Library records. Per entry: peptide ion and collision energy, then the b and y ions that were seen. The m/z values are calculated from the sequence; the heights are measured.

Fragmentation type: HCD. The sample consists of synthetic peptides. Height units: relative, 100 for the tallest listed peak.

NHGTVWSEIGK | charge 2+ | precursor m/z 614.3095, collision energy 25
1. 147.113,4 <y1>
2. 204.134,22 <y2>
3. 252.109,84 <b2>
4. 309.131,8 <b3>
5. 317.218,13 <y3>
6. 360.190,1 <y6++>
7. 410.178,6 <b4>
8. 509.247,7 <b5>
9. 533.293,10 <y5>
10. 557.288,37 <y10++>
11. 695.326,5 <b6>
12. 719.372,18 <y6>
13. 818.441,9 <y7>
14. 911.401,14 <b8>
15. 919.488,13 <y8>
16. 976.510,100 <y9>
17. 1024.485,13 <b9>
18. 1081.506,6 <b10>

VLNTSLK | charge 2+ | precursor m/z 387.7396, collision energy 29
1. 147.113,6 <y1>
2. 213.160,14 <b2>
3. 562.320,100 <y5>
4. 675.404,31 <y6>

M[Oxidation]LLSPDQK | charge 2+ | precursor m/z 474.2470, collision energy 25
1. 147.113,6 <y1>
2. 261.127,56 <b2>
3. 275.171,27 <y2>
4. 344.187,2 <y6++>
5. 374.211,46 <b3>
6. 390.198,5 <y3>
7. 461.243,12 <b4>
8. 487.251,44 <y4>
9. 574.283,83 <y5>
10. 673.323,4 <b6>
11. 687.367,100 <y6>
12. 800.451,12 <y7>

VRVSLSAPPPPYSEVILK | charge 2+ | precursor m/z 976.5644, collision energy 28
1. 147.113,31 <y1>
2. 260.197,53 <y2>
3. 373.281,25 <y3>
4. 454.272,14 <b9++>
5. 472.349,14 <y4>
6. 502.798,19 <b10++>
7. 551.324,10 <b11++>
8. 632.856,19 <b12++>
9. 642.393,8 <b6>
10. 676.372,19 <b13++>
11. 713.430,100 <b7>
12. 740.893,70 <b14++>
13. 790.428,53 <b15++>
14. 810.483,30 <b8>
15. 846.970,30 <b16++>
16. 907.536,19 <b9>
17. 1045.593,11 <y9>
18. 1142.646,11 <y10>
19. 1239.698,32 <y11>
20. 1264.705,13 <b12>
21. 1480.779,22 <b14>
22. 1579.848,31 <b15>
23. 1692.932,22 <b16>
24. 1806.016,12 <b17>

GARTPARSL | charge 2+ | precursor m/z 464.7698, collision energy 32
1. 129.066,24 <b2>
2. 132.102,12 <y1>
3. 219.134,35 <y2>
4. 285.167,24 <b3>
5. 355.706,65 <b7++>
6. 386.215,53 <b4>
7. 543.325,100 <y5>
8. 554.305,35 <b6>
9. 644.373,59 <y6>

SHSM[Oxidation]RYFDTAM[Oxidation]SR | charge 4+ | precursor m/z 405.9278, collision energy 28
1. 175.119,11 <y1>
2. 205.097,6 <y3++>
3. 225.098,41 <b2>
4. 240.615,4 <y4++>
5. 262.151,45 <y2>
6. 308.137,4 <b5++>
7. 312.130,4 <b3>
8. 389.669,13 <b6++>
9. 409.186,100 <y3>
10. 463.203,22 <b7++>
11. 480.223,18 <y4>
12. 520.716,89 <b8++>
13. 571.240,49 <b9++>
14. 606.759,9 <b10++>

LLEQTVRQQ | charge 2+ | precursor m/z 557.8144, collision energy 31
1. 147.076,10 <y1>
2. 227.175,50 <b2>
3. 275.135,10 <y2>
4. 356.218,10 <b3>
5. 380.209,5 <y6++>
6. 431.236,25 <y3>
7. 530.305,20 <y4>
8. 631.352,40 <y5>
9. 759.411,50 <y6>
10. 888.453,100 <y7>
11. 1001.537,10 <y8>

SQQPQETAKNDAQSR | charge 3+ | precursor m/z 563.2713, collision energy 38
1. 175.119,18 <y1>
2. 216.098,100 <b2>
3. 262.151,15 <y2>
4. 344.156,12 <b3>
5. 390.210,12 <y3>
6. 409.709,4 <y7++>
7. 445.228,4 <y8++>
8. 461.247,82 <y4>
9. 495.752,5 <y9++>
10. 560.273,12 <y10++>
11. 576.274,30 <y5>
12. 624.302,20 <y11++>
13. 672.829,90 <y12++>
14. 690.317,74 <y6>
15. 818.411,49 <y7>
16. 889.449,44 <y8>
17. 990.496,49 <y9>
18. 1119.539,40 <y10>
19. 1247.597,18 <y11>